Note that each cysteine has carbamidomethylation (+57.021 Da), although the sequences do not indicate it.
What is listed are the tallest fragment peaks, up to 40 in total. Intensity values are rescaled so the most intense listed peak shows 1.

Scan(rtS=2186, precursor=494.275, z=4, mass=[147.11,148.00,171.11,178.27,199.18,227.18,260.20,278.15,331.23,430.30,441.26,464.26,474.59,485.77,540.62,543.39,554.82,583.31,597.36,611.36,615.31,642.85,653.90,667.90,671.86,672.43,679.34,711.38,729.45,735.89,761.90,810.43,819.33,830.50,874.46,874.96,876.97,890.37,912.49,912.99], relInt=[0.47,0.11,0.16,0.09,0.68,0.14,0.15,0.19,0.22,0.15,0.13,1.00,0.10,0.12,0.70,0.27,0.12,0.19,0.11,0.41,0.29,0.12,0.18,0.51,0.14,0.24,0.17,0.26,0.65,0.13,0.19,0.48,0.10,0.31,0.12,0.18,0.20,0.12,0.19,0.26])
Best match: LLGAPTHILRDCVHIMK (fairly high)
Mods: only the fixed ones
Theoretical neutral mass: 1973.0703 Da
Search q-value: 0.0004
Measured neutral mass: 1973.071 Da
Order not shown by the fragments: G3-A4, I8-I15
Labelled peaks:
147.11	y1
199.18	a2
227.18	b2
278.15	y2
474.59	y11³⁺
540.62	y13³⁺
583.31	y15³⁺
642.85	y10²⁺
711.38	y11²⁺
761.90	y12²⁺
810.43	y13²⁺
874.46	y15²⁺
874.96	y15²⁺+i

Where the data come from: Species listed for the study: Homo sapiens and Mus musculus. Conditions of this sample: genotype: JMJD5 catalytically dead mutant. Cleaved with trypsin. Peptides were fragmented with HCD and the spectra were recorded on Orbitrap Fusion Lumos.